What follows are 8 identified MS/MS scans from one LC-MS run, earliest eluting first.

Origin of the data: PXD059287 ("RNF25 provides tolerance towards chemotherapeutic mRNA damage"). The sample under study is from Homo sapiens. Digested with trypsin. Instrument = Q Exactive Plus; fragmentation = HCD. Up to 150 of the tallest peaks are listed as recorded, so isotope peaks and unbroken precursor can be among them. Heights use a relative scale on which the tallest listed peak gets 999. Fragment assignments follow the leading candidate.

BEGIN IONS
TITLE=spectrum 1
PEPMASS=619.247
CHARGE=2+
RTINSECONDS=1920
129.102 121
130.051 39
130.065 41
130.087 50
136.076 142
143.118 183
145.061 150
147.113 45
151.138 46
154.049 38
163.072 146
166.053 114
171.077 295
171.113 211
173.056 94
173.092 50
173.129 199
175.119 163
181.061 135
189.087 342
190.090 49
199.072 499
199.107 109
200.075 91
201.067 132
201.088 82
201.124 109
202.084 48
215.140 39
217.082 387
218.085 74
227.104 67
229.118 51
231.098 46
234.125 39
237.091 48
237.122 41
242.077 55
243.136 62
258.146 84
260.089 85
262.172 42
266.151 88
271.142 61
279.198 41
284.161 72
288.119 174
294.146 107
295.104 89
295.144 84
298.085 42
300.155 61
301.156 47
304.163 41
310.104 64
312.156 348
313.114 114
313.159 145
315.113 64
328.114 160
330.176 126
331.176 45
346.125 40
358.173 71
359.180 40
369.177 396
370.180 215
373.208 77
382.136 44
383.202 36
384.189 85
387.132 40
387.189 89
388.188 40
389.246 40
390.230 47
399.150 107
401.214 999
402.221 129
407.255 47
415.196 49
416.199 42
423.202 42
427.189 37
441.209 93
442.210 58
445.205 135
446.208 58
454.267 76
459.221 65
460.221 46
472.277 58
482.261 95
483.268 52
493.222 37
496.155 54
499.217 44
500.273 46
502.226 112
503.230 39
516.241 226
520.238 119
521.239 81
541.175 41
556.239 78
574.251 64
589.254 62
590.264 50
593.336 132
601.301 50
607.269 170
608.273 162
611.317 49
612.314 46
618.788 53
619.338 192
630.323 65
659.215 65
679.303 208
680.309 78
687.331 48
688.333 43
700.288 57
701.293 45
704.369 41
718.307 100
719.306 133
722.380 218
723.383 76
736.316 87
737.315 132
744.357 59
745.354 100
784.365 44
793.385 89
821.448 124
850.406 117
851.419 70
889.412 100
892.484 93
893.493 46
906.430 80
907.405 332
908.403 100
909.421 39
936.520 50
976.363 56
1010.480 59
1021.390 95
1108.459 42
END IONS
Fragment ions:
* 175.12 = y1 +R
* 304.16 = y2 +E
* 401.21 = y3 +P
* 516.24 = y4 +D
* 679.30 = y5 +Y
* 217.08 = b2 +ES
* 383.20 = y3-H2O
* 384.19 = y3-NH3
* 499.22 = y4-NH3
* 199.07 = b2-H2O
* 313.11 = b3-H2O
* 541.18 = b4-H2O
* 189.09 = a2
* 136.08 = immonium Y
* 190.09 = a2 iso1
* 200.08 = b2-H2O iso1
* 218.09 = b2 iso1
* 402.22 = y3 iso1
* 680.31 = y5 iso1
Sequence: ESNC[+125.0477]YDPER (0.90)

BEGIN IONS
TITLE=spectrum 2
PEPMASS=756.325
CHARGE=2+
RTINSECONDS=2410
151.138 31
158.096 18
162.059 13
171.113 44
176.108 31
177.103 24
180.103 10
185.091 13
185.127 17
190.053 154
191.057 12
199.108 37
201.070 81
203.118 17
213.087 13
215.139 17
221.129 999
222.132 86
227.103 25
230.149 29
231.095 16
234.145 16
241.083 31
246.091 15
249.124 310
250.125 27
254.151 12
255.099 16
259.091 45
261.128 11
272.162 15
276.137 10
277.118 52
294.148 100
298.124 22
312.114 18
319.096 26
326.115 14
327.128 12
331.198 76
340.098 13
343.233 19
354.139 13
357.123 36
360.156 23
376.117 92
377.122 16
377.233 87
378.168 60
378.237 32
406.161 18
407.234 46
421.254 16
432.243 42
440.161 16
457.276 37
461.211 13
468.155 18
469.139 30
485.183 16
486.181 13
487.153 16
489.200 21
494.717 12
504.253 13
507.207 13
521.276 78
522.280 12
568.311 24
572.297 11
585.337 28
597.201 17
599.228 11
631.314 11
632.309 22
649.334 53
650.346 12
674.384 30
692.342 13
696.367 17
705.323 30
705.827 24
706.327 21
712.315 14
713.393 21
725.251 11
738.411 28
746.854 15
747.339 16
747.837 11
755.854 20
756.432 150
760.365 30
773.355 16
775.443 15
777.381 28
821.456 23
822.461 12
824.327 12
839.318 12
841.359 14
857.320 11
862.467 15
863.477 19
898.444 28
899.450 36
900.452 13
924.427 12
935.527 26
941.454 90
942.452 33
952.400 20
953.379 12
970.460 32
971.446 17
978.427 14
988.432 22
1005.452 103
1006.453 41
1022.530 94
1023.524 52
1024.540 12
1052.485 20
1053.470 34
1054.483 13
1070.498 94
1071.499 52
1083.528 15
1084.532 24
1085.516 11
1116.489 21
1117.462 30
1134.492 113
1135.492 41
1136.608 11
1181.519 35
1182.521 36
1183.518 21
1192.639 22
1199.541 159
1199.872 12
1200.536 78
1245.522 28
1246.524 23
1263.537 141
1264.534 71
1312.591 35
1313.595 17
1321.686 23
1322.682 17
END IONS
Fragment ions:
* 294.15 = y2 +M[+15.9949]K
* 407.23 = y3 +L
* 521.28 = y4 +N
* 649.33 = y5 +Q
* 1005.45 = y7 +C[+125.0477]Q
* 1134.49 = y8 +E
* 1263.54 = y9 +E
* 249.12 = b2 +TF
* 378.17 = b3 +E
* 507.21 = b4 +E
* 230.15 = y2-CH4SO
* 276.14 = y2-H2O
* 277.12 = y2-NH3
* 343.23 = y3-CH4SO
* 457.28 = y4-CH4SO
* 504.25 = y4-NH3
* 585.34 = y5-CH4SO
* 632.31 = y5-NH3
* 713.39 = y6-CH4SO
* 760.37 = y6-NH3
* 941.45 = y7-CH4SO
* 988.43 = y7-NH3
* 494.72 = y7-NH3^2+
* 1070.50 = y8-CH4SO
* 1116.49 = y8-H2O
* 1117.46 = y8-NH3
* 1199.54 = y9-CH4SO
* 1245.52 = y9-H2O
* 360.16 = b3-H2O
* 489.20 = b4-H2O
* 221.13 = a2
* 241.08 = internal EE-H2O
* 259.09 = internal EE
* 261.13 = internal LM[+15.9949]
* 357.12 = internal C[+125.0477]Q
* 406.16 = internal FEE
* 469.14 = internal EEC[+125.0477]-H2O
* 485.18 = internal C[+125.0477]QQ
* 487.15 = internal EEC[+125.0477]
* 599.23 = internal C[+125.0477]QQN
* 222.13 = a2 iso1
* 250.13 = b2 iso1
* 522.28 = y4 iso1
* 942.45 = y7-CH4SO iso1
* 1006.45 = y7 iso1
* 1071.50 = y8-CH4SO iso1
* 1135.49 = y8 iso1
* 1200.54 = y9-CH4SO iso1
* 1246.52 = y9-H2O iso1
* 1264.53 = y9 iso1
Sequence: TFEEC[+125.0477]QQNLM[+15.9949]K (0.90)

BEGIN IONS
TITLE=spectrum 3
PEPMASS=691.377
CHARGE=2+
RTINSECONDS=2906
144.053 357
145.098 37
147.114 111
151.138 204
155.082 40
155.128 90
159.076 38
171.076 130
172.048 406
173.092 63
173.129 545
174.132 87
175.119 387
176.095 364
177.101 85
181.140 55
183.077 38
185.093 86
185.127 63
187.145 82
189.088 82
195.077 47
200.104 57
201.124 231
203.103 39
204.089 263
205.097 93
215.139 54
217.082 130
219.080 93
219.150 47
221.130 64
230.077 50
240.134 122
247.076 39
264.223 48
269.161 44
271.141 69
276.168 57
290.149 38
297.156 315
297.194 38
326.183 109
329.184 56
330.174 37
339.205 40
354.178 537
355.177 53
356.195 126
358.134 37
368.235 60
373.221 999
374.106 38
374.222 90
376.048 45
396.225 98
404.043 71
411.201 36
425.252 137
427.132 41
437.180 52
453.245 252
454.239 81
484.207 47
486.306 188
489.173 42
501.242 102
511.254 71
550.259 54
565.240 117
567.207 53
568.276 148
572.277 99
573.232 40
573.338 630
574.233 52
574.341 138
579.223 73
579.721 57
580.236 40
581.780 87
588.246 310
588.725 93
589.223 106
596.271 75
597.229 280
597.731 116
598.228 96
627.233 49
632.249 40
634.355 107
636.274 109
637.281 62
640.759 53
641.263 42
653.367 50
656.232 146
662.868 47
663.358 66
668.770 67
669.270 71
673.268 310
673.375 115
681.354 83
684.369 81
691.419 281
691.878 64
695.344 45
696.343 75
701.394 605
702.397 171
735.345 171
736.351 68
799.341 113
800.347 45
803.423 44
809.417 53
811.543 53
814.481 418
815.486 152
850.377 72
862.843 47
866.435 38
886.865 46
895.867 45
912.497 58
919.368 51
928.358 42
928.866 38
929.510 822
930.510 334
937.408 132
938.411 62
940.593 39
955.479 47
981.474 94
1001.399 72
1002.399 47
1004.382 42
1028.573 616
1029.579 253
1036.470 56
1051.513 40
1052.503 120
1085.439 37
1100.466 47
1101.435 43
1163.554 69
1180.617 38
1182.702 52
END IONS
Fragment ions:
* 175.12 = y1 +R
* 276.17 = y2 +T
* 373.22 = y3 +P
* 486.31 = y4 +L
* 573.34 = y5 +S
* 701.39 = y6 +Q
* 814.48 = y7 +L
* 929.51 = y8 +D
* 1028.57 = y9 +V
* 354.18 = b2 +[Gln->pyro-Glu]-QK[GG]
* 453.25 = b3 +V
* 568.28 = b4 +D
* 681.35 = b5 +L
* 809.42 = b6 +Q
* 356.20 = y3-NH3
* 684.37 = y6-NH3
* 550.26 = b4-H2O
* 326.18 = a2
* 425.25 = a3
* 653.37 = a5
* 173.13 = internal SL-CO
* 201.12 = internal SL
* 329.18 = internal LQS
* 174.13 = internal SL-CO iso1
* 374.22 = y3 iso1
* 574.34 = y5 iso1
* 702.40 = y6 iso1
* 815.49 = y7 iso1
* 930.51 = y8 iso1
* 1029.58 = y9 iso1
Sequence: [Gln->pyro-Glu]-QK[GG]VDLQSLPTR (0.99)

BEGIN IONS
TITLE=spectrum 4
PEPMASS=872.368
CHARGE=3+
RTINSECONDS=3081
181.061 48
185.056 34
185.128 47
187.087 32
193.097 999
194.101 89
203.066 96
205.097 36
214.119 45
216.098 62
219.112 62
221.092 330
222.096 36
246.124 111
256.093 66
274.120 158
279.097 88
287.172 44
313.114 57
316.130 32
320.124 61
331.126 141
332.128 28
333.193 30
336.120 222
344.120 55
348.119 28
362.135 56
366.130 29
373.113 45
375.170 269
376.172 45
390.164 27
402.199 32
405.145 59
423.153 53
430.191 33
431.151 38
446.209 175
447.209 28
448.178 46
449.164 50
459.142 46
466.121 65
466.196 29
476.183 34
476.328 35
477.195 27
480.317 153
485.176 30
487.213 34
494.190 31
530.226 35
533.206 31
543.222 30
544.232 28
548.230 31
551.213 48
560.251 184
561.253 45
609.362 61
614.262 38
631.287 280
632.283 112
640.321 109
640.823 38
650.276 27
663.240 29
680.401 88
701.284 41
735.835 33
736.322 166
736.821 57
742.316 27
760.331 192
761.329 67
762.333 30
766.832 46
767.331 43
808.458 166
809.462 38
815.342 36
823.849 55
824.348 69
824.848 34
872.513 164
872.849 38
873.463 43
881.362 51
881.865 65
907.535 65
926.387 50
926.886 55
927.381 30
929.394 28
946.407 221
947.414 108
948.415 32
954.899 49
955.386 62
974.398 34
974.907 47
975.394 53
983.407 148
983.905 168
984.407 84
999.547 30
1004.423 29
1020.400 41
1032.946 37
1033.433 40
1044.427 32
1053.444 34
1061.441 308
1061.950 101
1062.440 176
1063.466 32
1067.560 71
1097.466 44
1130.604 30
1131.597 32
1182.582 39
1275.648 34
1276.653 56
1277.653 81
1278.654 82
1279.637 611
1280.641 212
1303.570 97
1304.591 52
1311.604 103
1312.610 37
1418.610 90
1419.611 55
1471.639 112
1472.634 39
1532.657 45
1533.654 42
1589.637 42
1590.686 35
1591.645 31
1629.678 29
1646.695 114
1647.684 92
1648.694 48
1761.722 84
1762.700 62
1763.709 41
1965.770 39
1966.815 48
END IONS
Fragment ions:
* 375.17 = y2 +C[+125.0477]K
* 446.21 = y3 +A
* 560.25 = y4 +N
* 631.29 = y5 +A
* 760.33 = y6 +E
* 946.41 = y7 +W
* 1061.44 = y8 +D
* 1303.57 = y9 +K[+114.0429]
* 1418.61 = y10 +D
* 1532.66 = y11 +N
* 766.83 = y11^2+
* 1646.70 = y13 +GG
* 823.85 = y13^2+
* 1761.72 = y14 +D
* 881.36 = y14^2+
* 954.90 = y15^2+ +F
* 983.41 = y16^2+ +G
* 1032.95 = y17^2+ +V
* 221.09 = b2 +GY
* 336.12 = b3 +D
* 423.15 = b4 +S
* 494.19 = b5 +A
* 551.21 = b6 +G
* 650.28 = b7 +V
* 543.22 = y4-NH3
* 614.26 = y5-NH3
* 742.32 = y6-H2O
* 929.39 = y7-NH3
* 1044.43 = y8-NH3
* 701.28 = y10-NH3^2+
* 1629.68 = y13-NH3
* 815.34 = y13-NH3^2+
* 974.40 = y16-H2O^2+
* 974.91 = y16-NH3^2+
* 405.15 = b4-H2O
* 476.18 = b5-H2O
* 533.21 = b6-H2O
* 1966.82 = b18-H2O
* 193.10 = a2
* 466.20 = a5
* 185.06 = internal DS-H2O
* 203.07 = internal DS
* 205.10 = internal GF
* 214.12 = internal GVG
* 216.10 = internal SAG
* 279.10 = internal YD
* 316.13 = internal WE
* 320.12 = internal GFD
* 331.13 = internal DSAG
* 344.12 = internal DGGN
* 348.12 = internal YDS-H2O
* 366.13 = internal YDS
* 194.10 = a2 iso1
* 222.10 = b2 iso1
* 332.13 = internal DSAG iso1
* 376.17 = y2 iso1
* 447.21 = y3 iso1
* 561.25 = y4 iso1
* 761.33 = y6 iso1
* 762.33 = y6 iso2
* 767.33 = y11^2+ iso1
* 824.35 = y13^2+ iso1
* 824.85 = y13^2+ iso2
* 881.87 = y14^2+ iso1
* 947.41 = y7 iso1
* 948.42 = y7 iso2
* 983.91 = y16^2+ iso1
* 984.41 = y16^2+ iso2
* 1062.44 = y8 iso1
* 1419.61 = y10 iso1
* 1533.65 = y11 iso1
Sequence: GYDSAGVGFDGGNDK[+114.0429]DWEANAC[+125.0477]K (0.90)

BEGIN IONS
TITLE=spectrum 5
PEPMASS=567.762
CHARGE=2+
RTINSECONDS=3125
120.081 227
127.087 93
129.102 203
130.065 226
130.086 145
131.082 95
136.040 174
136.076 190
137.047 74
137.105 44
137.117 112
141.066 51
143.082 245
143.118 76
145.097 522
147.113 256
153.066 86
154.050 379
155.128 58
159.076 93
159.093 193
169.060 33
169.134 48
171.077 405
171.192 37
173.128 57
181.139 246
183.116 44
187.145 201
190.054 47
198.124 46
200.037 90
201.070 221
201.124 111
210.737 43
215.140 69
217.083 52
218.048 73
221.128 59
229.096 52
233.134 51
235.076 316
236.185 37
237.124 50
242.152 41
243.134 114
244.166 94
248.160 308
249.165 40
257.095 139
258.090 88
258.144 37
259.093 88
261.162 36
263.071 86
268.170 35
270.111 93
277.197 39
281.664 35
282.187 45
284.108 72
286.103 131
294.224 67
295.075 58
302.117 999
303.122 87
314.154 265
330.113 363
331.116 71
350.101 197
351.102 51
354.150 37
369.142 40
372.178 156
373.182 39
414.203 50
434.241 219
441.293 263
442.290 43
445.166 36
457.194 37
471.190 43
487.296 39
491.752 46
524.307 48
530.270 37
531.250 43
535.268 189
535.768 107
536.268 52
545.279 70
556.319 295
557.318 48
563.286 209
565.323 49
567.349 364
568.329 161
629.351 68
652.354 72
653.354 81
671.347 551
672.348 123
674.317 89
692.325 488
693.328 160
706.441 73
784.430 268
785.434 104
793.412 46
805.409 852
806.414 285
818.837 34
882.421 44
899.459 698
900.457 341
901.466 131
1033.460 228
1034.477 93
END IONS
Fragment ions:
* 147.11 = y1 +K
* 248.16 = y2 +T
* 434.24 = y3 +W
* 563.29 = y4 +E
* 692.33 = y5 +E
* 805.41 = y6 +L
* 1033.46 = y7 +C[+125.0477]
* 330.11 = b2 +TC[+125.0477]
* 129.10 = y1-H2O
* 130.09 = y1-NH3
* 674.32 = y5-H2O
* 302.12 = a2
* 372.18 = internal LEE
* 471.19 = internal C[+125.0477]LE
* 159.09 = immonium W
* 249.17 = y2 iso1
* 303.12 = a2 iso1
* 331.12 = b2 iso1
* 373.18 = internal LEE iso1
* 693.33 = y5 iso1
* 806.41 = y6 iso1
Sequence: TC[+125.0477]LEEWTK (0.90)

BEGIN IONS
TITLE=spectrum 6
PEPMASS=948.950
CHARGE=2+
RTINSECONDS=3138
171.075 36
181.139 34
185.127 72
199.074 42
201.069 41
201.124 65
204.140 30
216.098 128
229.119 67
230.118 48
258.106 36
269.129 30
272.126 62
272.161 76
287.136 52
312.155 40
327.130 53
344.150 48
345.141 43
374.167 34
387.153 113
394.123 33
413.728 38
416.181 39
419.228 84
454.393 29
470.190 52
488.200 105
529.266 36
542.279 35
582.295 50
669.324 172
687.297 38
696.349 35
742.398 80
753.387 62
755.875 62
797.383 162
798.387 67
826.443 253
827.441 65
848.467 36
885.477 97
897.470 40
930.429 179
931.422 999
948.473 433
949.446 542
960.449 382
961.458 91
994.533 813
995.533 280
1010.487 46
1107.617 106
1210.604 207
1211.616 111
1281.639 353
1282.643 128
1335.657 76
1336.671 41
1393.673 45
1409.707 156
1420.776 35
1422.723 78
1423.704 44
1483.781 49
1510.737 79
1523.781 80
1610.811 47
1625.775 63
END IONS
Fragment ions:
* 826.44 = y8
* 994.53 = y10 +PA
* 1107.62 = y11 +L
* 216.10 = b2 +SQ
* 287.14 = b3 +A
* 374.17 = b4 +S
* 797.38 = y15-NH3^2+
* 199.07 = b2-NH3
* 827.44 = y8 iso1
* 995.53 = y10 iso1
Sequence: SQASTSC[+125.0477]LPAPPAESVAR (0.90)

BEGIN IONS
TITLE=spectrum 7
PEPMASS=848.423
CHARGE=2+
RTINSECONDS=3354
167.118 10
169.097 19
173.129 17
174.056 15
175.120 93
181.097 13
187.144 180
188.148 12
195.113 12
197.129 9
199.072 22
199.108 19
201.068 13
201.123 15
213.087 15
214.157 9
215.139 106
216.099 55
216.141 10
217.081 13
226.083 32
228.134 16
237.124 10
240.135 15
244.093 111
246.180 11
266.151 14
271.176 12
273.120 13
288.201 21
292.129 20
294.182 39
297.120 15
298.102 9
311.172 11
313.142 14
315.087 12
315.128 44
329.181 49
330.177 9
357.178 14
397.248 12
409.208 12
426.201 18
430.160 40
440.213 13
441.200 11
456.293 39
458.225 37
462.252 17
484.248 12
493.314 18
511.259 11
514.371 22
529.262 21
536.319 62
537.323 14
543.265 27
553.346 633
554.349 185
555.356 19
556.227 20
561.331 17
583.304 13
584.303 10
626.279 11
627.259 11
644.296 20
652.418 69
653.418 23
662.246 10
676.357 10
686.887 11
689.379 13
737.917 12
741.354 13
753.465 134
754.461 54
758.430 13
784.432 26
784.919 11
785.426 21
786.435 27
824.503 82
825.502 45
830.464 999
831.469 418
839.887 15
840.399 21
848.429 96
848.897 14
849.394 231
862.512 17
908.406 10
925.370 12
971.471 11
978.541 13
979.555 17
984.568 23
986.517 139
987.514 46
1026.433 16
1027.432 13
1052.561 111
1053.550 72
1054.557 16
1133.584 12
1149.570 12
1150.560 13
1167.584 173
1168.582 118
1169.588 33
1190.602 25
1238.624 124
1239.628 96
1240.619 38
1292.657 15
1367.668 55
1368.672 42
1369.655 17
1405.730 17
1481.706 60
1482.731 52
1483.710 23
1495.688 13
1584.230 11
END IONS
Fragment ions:
* 175.12 = y1 +R
* 288.20 = y2 +I
* 456.29 = y4 +PA
* 553.35 = y5 +P
* 652.42 = y6 +V
* 753.47 = y7 +T
* 824.50 = y8 +A
* 1052.56 = y9 +C[+125.0477]
* 1167.58 = y10 +D
* 1238.62 = y11 +A
* 1367.67 = y12 +E
* 1481.71 = y13 +N
* 741.35 = y13^2+
* 215.14 = b2 +TL
* 329.18 = b3 +N
* 458.23 = b4 +E
* 529.26 = b5 +A
* 644.30 = b6 +D
* 271.18 = y2-NH3
* 536.32 = y5-NH3
* 1149.57 = y10-H2O
* 1150.56 = y10-NH3
* 197.13 = b2-H2O
* 311.17 = b3-H2O
* 440.21 = b4-H2O
* 441.20 = b4-NH3
* 511.26 = b5-H2O
* 626.28 = b6-H2O
* 627.26 = b6-NH3
* 925.37 = b8-H2O
* 1026.43 = b9-H2O
* 187.14 = a2
* 848.43 = precursor^2+
* 167.12 = internal PP-CO
* 169.10 = internal PA
* 173.13 = internal TV-CO
* 195.11 = internal PP
* 201.12 = internal TV
* 216.10 = internal NE-CO
* 226.08 = internal NE-H2O
* 228.13 = internal LN
* 244.09 = internal NE
* 266.15 = internal PPA
* 294.18 = internal VPP
* 297.12 = internal NEA-H2O
* 315.13 = internal NEA
* 357.18 = internal LNE
* 430.16 = internal NEAD
* 188.15 = a2 iso1
* 216.14 = b2 iso1
* 537.32 = y5-NH3 iso1
* 554.35 = y5 iso1
* 555.36 = y5 iso2
* 653.42 = y6 iso1
* 825.50 = y8 iso1
* 1027.43 = b9-H2O iso1
* 1168.58 = y10 iso1
* 1169.59 = y10 iso2
* 1239.63 = y11 iso1
* 1368.67 = y12 iso1
Sequence: TLNEADC[+125.0477]ATVPPAIR (0.90)

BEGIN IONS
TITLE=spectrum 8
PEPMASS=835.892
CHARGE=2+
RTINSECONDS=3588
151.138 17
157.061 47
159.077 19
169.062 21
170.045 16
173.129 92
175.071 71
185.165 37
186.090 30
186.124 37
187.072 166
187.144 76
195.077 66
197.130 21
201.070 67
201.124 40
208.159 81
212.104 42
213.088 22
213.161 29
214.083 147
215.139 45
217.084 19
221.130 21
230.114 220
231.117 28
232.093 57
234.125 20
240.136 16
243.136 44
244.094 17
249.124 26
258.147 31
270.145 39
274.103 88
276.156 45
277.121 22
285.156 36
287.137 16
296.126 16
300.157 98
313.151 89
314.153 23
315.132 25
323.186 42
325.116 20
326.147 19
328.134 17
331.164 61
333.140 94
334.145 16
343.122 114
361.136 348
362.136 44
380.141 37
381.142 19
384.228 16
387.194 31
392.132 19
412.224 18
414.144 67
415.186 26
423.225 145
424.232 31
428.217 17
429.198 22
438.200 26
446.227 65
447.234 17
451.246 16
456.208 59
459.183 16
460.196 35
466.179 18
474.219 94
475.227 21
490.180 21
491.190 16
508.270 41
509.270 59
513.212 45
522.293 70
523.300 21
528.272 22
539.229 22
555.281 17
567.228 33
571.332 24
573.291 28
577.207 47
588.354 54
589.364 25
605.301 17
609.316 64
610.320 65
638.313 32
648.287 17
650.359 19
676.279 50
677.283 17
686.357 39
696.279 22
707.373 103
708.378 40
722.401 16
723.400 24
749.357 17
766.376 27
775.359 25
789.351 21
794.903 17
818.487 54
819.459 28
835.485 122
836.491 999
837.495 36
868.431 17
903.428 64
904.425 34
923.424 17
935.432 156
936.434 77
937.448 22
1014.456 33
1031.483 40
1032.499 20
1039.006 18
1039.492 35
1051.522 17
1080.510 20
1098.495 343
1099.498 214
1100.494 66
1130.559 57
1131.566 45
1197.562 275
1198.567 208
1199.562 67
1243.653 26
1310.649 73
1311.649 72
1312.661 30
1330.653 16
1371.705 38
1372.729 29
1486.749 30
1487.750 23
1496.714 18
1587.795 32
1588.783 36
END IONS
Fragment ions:
* 276.16 = y2 +EK
* 423.23 = y3 +F
* 522.29 = y4 +V
* 707.37 = y6 +GQ
* 935.43 = y7 +C[+125.0477]
* 1098.50 = y8 +Y
* 1197.56 = y9 +V
* 1310.65 = y10 +I
* 1496.71 = y12 +GE
* 175.07 = b2 +SS
* 232.09 = b3 +G
* 361.14 = b4 +E
* 474.22 = b5 +I
* 573.29 = b6 +V
* 258.15 = y2-H2O
* 157.06 = b2-H2O
* 214.08 = b3-H2O
* 343.12 = b4-H2O
* 456.21 = b5-H2O
* 555.28 = b6-H2O
* 333.14 = a4
* 446.23 = a5
* 274.10 = internal SGE
* 285.16 = internal GQV
* 300.16 = internal GEI
* 414.14 = internal C[+125.0477]GQ
* 513.21 = internal C[+125.0477]GQV
* 577.21 = internal YC[+125.0477]GQ
* 334.15 = a4 iso1
* 362.14 = b4 iso1
* 424.23 = y3 iso1
* 447.23 = a5 iso1
* 475.23 = b5 iso1
* 523.30 = y4 iso1
* 708.38 = y6 iso1
* 936.43 = y7 iso1
* 1099.50 = y8 iso1
* 1100.49 = y8 iso2
* 1198.57 = y9 iso1
* 1199.56 = y9 iso2
* 1311.65 = y10 iso1
* 1312.66 = y10 iso2
Sequence: SSGEIVYC[+125.0477]GQVFEK (0.90)